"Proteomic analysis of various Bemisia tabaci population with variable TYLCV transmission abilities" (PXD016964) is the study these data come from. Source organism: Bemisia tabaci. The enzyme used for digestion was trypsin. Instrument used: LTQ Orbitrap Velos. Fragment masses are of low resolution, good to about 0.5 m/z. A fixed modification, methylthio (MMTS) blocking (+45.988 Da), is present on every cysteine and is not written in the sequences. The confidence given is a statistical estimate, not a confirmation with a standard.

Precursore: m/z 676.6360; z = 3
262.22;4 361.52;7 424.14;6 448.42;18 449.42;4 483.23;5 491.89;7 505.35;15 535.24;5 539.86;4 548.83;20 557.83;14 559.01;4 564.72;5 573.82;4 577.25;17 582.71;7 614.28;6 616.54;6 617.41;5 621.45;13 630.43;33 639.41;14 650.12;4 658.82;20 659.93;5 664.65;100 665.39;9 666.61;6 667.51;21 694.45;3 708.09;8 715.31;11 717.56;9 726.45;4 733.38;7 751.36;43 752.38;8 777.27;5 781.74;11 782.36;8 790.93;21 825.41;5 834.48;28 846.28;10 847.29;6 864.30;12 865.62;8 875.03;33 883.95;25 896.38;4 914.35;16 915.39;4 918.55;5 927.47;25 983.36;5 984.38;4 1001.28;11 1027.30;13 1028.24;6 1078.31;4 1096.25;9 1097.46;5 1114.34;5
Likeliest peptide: RAEEQYSYSYSSESVSR - 0.99
Modifications: none
Molecular formula: C85H126N24O34
Precursor mass error: -0.3 ppm
Matched intensity: 69%
Bonds covered: 11 of 16
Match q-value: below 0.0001
Organism: Bemisia tabaci
Neutral mass: 2026.886 Da
Fragment assignments:
262.22  y2
577.25  y5
664.65  y6
751.36  y7
914.35  y8
1001.28  y9
582.71  y10^2
708.09  y12^2
614.28  b5
777.27  b6
864.30  b7
1027.30  b8
1114.34  b9
557.83  b9^2
639.41  b10^2
726.45  b12^2
790.93  b13^2
834.48  b14^2
883.95  b15^2
733.38  y7-H2O
896.38  y8-H2O
846.28  b7-H2O
505.35  b8-H2O^2
548.83  b9-H2O^2
630.43  b10-H2O^2
781.74  b13-H2O^2
875.03  b15-H2O^2
927.47  b16^2 or y16-H2O^2
752.38  y7 isotope
915.39  y8 isotope
1028.24  b8 isotope